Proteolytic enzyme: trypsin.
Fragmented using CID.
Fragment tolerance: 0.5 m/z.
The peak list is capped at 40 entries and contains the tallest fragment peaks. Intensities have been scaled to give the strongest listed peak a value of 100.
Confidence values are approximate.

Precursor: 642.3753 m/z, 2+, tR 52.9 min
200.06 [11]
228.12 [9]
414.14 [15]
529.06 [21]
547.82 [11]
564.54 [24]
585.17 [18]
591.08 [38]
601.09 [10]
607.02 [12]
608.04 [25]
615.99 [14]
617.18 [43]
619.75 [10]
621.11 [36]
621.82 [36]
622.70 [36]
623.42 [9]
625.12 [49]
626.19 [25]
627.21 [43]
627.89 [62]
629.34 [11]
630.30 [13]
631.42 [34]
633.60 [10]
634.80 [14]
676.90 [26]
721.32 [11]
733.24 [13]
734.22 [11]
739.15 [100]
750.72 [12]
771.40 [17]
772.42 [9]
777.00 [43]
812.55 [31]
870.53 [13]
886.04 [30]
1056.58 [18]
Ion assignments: 771.40 (y6) | 870.53 (y7 +V) | 1056.58 (y9 +AD) | 529.06 (y9++) | 228.12 (b2 +[Carbamidomethyl]-GL) | 414.14 (b4 +AD) | 200.06 (a2) | 633.60 (parent-H2O++) | 772.42 (y6 M+1)
Putative IDs:
1. [Carbamidomethyl]-GLADVQNLLRK	35%
Observed mass: 1282.736 Da